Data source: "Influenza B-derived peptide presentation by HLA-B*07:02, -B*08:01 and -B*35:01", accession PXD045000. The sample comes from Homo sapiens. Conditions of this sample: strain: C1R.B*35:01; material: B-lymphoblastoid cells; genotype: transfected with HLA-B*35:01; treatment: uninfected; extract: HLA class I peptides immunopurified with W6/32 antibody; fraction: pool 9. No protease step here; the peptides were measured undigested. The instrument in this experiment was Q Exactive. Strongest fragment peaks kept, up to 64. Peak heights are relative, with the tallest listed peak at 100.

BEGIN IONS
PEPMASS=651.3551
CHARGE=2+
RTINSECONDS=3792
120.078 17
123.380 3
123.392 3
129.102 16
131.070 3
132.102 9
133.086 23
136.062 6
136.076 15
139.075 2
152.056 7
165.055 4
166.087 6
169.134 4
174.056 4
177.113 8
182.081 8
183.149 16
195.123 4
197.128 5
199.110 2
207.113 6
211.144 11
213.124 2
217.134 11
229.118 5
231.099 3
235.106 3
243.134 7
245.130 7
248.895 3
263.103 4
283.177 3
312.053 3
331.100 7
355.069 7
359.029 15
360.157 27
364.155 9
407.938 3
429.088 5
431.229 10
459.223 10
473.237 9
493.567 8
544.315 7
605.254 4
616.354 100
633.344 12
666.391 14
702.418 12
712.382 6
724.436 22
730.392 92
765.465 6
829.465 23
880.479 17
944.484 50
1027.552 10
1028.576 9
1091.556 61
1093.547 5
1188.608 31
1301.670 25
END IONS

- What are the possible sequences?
  LPFDVPRLPTM(+15.99)
Confidence in the match: very high, 99%

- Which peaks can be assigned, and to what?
    120.08 Imm-F
  169.13 int(VP-28)
  183.15 a(2)
  197.13 int(VP)
  199.11 int(PT)
  211.14 b(2)
  217.13 int(PF-28)
  235.11 int(FD-28)
  245.13 int(PF)
  263.10 int(FD)
  360.16 int(PFD)
  364.16 y(3)
  459.22 y(4)-18
  473.24 b(4)
  633.34 y(5)
  666.39 y(6)-64
  712.38 y(6)-18
  730.39 y(6)
  765.47 y(7)-64
  829.47 y(7)
  944.48 y(8)
  1027.55 y(9)-64
  1091.56 y(9)
  1188.61 y(10)

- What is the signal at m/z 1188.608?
  m/z 1188.608 is identified as y(10), representing the last 10 residues (PFDVPRLPTM), charge 1+.